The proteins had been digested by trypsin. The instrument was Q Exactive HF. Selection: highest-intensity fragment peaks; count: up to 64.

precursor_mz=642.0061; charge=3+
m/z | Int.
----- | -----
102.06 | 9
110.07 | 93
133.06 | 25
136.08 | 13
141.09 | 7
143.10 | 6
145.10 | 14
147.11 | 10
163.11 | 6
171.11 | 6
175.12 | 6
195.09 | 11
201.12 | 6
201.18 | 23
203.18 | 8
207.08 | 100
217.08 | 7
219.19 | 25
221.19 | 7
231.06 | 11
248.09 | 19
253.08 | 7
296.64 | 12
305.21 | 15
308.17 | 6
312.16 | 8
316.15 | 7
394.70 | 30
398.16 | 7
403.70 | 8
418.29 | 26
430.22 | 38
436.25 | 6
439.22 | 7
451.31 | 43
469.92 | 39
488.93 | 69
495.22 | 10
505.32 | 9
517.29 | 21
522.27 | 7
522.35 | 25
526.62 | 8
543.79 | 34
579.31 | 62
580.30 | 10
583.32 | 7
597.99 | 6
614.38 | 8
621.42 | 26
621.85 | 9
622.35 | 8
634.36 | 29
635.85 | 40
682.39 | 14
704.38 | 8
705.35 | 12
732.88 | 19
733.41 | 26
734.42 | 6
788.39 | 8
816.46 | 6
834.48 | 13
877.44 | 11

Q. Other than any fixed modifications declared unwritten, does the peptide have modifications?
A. Yes. To be listed: an iTRAQ 8-plex tag on the N-terminus.

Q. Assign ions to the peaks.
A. 102.06 (immonium E); 110.07 (immonium H); 133.06 (y1); 231.06 (y2-17); 248.09 (y2); 308.17 (IHG internal); 316.15 (SEV internal); 418.29 (b1); 505.32 (b2); 543.79 (b7^2); 579.31 (b8^2); 634.36 (b3); 635.85 (b9^2); 704.38 (b10^2); 732.88 (b11^2); 834.48 (b5)

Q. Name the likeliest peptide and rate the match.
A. [iTRAQ8plex]-ISEVTHDAIHGLVDN
Match confidence: very high, 99%
Also possible: none close

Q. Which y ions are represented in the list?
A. y1 and y2.